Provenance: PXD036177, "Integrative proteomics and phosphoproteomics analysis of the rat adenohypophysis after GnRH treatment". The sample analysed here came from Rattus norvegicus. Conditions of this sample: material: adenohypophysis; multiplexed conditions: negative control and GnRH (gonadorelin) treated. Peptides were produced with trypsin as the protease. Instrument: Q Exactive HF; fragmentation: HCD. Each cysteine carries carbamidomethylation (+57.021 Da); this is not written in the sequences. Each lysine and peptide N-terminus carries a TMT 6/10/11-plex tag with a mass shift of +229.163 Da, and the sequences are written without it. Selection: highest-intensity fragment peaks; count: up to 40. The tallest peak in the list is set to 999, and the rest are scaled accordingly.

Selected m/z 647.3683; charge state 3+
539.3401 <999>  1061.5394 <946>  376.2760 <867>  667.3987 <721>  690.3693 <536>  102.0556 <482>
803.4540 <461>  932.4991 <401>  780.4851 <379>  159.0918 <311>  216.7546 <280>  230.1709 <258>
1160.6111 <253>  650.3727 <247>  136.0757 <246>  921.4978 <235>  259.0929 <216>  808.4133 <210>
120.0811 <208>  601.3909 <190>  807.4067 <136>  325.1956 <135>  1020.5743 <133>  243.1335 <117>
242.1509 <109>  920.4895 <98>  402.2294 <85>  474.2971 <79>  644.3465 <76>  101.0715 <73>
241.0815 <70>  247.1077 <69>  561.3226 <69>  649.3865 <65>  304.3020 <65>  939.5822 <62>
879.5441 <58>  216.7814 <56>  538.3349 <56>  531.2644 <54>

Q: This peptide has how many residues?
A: It contains 12 residues.

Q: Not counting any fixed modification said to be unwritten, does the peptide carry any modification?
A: No modifications to list.

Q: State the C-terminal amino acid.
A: Lysine, written K.

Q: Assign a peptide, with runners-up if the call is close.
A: MLSELEEVIQYK
Conf.: 99%

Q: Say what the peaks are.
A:
mz,ion
376.2760,y1
539.3401,y2
667.3987,y3
780.4851,y4
879.5441,y5
474.2971,b2
561.3226,b3
690.3693,b4
803.4540,b5
932.4991,b6
1061.5394,b7
1160.6111,b8
649.3865,y3-H2O
650.3727,y3-NH3
241.0815,int EE-H2O
242.1509,int IQ
243.1335,int EL
259.0929,int EE
101.0715,imm. Q
102.0556,imm. E
136.0757,imm. Y
230.1709,cleaved tag

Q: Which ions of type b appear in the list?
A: b2, b3, b4, b5, b6, b7 and b8.

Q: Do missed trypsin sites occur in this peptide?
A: No, none.